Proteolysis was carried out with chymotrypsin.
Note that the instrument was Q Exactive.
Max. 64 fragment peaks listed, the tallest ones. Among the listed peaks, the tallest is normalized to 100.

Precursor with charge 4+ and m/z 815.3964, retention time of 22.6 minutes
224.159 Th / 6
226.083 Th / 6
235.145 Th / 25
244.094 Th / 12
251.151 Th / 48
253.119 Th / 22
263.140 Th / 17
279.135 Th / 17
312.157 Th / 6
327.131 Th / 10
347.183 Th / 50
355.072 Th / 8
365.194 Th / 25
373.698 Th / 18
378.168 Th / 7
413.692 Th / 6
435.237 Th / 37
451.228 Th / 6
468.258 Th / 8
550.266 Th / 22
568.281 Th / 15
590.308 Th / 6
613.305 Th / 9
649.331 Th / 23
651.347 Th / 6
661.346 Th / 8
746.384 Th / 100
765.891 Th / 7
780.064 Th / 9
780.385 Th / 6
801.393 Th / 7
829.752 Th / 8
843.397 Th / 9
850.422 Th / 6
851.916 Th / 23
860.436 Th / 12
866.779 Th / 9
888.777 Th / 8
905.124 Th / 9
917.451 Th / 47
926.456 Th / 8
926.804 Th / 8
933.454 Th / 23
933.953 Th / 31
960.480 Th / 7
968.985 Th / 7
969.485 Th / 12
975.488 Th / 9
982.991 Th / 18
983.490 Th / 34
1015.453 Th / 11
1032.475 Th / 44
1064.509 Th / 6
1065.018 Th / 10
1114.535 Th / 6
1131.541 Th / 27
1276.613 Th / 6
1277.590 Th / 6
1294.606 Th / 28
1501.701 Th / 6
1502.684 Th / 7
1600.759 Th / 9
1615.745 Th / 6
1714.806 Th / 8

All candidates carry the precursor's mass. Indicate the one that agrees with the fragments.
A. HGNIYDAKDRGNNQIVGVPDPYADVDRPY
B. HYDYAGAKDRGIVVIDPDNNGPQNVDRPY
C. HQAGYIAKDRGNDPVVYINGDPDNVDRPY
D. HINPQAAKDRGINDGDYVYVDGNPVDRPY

Answer: D
Matched ions (b and y): 4 for A, 4 for B, 4 for C and 23 for D.

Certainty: firm
Peak identities: int YV-CO (235.145); b2 (251.151); int YV (263.140); y2 (279.135); int PVD (312.157); b3-H2O (347.183); b3 (365.194); y6++ (373.698); int DYV (378.168); y3 (435.237); int PVDR (468.258); y4 (550.266); b16+++ (568.281); b5 (590.308); y5 (649.331); b12++ (651.347); b6 (661.346); y6 (746.384); b14++ (765.891); y7-NH3 (843.397); b16++ (851.916); y7 (860.436); y8 (917.451); b17++ (933.454); b17++ iso1 (933.953); b9 (975.488); b18++ (982.991); b18++ iso1 (983.490); y9-NH3 (1015.453); y9 (1032.475); b19++ (1064.509); b19++ iso1 (1065.018); y10-NH3 (1114.535); y10 (1131.541); y11-H2O (1276.613); y11-NH3 (1277.590); y11 (1294.606)